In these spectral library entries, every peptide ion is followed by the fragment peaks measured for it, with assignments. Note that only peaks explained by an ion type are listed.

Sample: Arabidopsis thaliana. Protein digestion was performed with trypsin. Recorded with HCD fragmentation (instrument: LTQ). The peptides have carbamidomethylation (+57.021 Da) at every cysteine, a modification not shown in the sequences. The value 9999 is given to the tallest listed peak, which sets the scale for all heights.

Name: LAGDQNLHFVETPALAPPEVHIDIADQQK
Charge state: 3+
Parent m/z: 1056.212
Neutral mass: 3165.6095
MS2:
110.071 388 [immonium H] / 120.081 318 [immonium F] / 129.102 484 [y1-H2O] / 141.102 471 [internal PA-CO] / 147.113 612 [y1] / 157.134 375 [a2] /
169.097 1088 [internal PA] / 185.128 454 [b2] / 258.144 329 [y2-NH3] / 270.145 297 [internal TPA] / 275.170 339 [y2] / 282.181 914 [internal PAL] /
324.155 547 [internal PPE] / 342.203 307 [internal IDI] / 353.218 627 [internal PALA] / 385.221 399 [y3-H2O] / 386.206 486 [y3-NH3] / 403.230 548 [y3] /
423.223 655 [internal PPEV] / 518.258 338 [y4] / 534.279 399 [y9++] / 560.284 302 [internal PPEVH] / 589.292 497 [y5] / 654.324 344 [b12-H2O++] /
663.328 702 [b12++] / 673.362 287 [internal PPEVHI] / 696.857 674 [y12++] / 702.378 614 [y6] / 711.851 408 [b13++] / 712.356 559 [b7] /
736.873 488 [y13-NH3++] / 738.365 475 [b14-H2O++] / 745.385 9999 [y13++] / 747.373 1594 [b14++] / 780.903 726 [y14++] / 817.404 761 [y7] /
839.433 322 [b16++] / 849.421 627 [b8] / 921.490 297 [y17++] / 930.490 517 [y8] / 996.490 673 [b9] / 1067.547 969 [y9] /
1095.555 682 [b10] / 1166.613 327 [y10] / 1224.600 703 [b11] / 1307.631 541 [b12-H2O] / 1325.650 1075 [b12] / 1392.711 1027 [y12] /
1489.764 2510 [y13] / 1493.743 335 [b14] / 1606.818 428 [b15] / 1677.860 1546 [b16]
Reliability: 99%

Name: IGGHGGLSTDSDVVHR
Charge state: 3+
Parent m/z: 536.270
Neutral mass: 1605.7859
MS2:
110.071 2431 [immonium H] / 143.118 960 [a2] / 158.092 9999 [y1-NH3] / 175.119 4196 [y1] / 228.133 2944 [b3] / 312.177 2054 [y2] /
356.691 875 [y6++] / 411.246 4785 [y3] / 479.233 1225 [b6] / 510.315 2964 [y4] / 592.316 1302 [b7] / 625.343 1729 [y5] /
679.352 911 [b8] / 712.369 3064 [y6] / 827.399 1677 [y7] / 895.428 801 [b10] / 1097.496 1016 [b12]
Reliability: 99%

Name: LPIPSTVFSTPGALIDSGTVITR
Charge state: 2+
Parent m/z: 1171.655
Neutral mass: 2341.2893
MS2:
175.119 839 [y1] / 183.149 3364 [a2] / 185.092 764 [internal PS] / 211.144 7797 [b2] / 268.129 2296 [internal PST-H2O] / 276.166 829 [y2] /
286.139 1575 [internal PST] / 324.228 2219 [b3] / 339.203 1180 [internal PGAL] / 385.207 2873 [internal PSTV] / 389.250 796 [y3] / 421.281 576 [b4] /
532.277 2020 [internal PSTVF] / 591.351 596 [b6-H2O] / 595.346 875 [internal PIPSTV] / 609.359 600 [b6] / 690.417 718 [b7-H2O] / 708.430 1385 [b7] /
733.418 3891 [y7] / 848.447 1199 [y8] / 855.494 676 [b8] / 961.533 902 [y9] / 1010.042 3247 [y20++] / 1025.567 726 [b10-H2O] /
1043.577 577 [b10] / 1074.613 951 [y10] / 1299.726 9999 [y13] / 1400.774 1831 [y14] / 1487.808 2905 [y15] / 1634.873 3047 [y16] /
1733.941 701 [y17] / 2019.079 1311 [y20]
Reliability: 99%

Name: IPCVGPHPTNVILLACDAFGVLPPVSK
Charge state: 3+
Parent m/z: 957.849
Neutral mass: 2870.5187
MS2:
120.081 754 [immonium F] / 129.102 384 [y1-H2O] / 227.176 451 [internal IL] / 234.144 1123 [y2] / 284.158 412 [internal PVS] / 294.180 663 [internal PPV] /
327.202 516 [internal NVI] / 347.101 781 [internal ACD] / 375.201 451 [internal AFGV] / 430.266 995 [y4] / 509.307 663 [y5-H2O] / 527.318 9999 [y5] /
537.266 395 [b10++] / 586.796 2768 [b11++] / 640.402 1571 [y6] / 643.338 2856 [b12++] / 699.881 1489 [b13++] / 756.423 414 [b14++] /
796.492 1443 [y8] / 943.559 830 [y9] / 1014.602 448 [y10] / 1129.622 474 [y11] / 1172.587 804 [b11] / 1285.671 855 [b12] /
1289.656 602 [y12] / 1360.696 474 [y13] / 1398.753 766 [b13]
Reliability: 99%